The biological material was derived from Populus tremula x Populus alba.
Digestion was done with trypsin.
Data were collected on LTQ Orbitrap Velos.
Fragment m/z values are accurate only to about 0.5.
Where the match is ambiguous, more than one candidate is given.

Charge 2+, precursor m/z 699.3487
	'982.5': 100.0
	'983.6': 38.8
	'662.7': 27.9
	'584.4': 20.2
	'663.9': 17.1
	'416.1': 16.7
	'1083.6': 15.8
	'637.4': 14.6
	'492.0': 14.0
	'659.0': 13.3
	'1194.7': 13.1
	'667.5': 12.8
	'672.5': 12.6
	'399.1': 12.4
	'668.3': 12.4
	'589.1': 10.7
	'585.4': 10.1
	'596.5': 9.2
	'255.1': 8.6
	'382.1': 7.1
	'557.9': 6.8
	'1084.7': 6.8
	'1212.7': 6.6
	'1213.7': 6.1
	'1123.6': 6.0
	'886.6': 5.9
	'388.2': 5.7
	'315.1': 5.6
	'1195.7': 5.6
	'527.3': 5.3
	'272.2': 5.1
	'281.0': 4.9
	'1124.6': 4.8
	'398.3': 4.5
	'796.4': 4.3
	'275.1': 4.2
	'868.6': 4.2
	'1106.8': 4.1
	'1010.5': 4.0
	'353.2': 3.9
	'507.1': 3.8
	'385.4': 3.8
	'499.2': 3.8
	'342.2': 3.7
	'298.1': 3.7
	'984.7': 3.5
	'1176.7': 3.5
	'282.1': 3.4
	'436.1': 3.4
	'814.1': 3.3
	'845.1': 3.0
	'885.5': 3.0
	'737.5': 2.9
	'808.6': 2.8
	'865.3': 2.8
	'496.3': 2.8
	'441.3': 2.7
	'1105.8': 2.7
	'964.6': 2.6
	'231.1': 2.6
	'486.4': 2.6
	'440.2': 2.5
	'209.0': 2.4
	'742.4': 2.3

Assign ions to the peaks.
275.1: y3 +AGK | 584.4: y6 +PVL | 885.5: y9 +GED | 982.5: y10 +P | 492.0: y10(2+) | 1083.6: y11 +T | 1212.7: y12 +E | 315.1: b3 +GQE | 416.1: b4 +T | 1010.5: b10 | 1123.6: b11 +L | 964.6: y10-H2O | 298.1: b3-NH3 | 398.3: b4-H2O | 399.1: b4-NH3 | 496.3: b5-NH3 | 796.4: b8-H2O | 1176.7: b12-H2O | 1194.7: b12 or y12-H2O | 585.4: y6 iso1 | 983.6: y10 iso1 | 1084.7: y11 iso1 | 1124.6: b11 iso1 | 1213.7: y12 iso1

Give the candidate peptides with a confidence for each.
GQETPGEDPVLAGK
ID confidence: 98%

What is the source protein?
Uncharacterized protein (D5086_020141, A0ACC4BJ73), residues 168 to 181.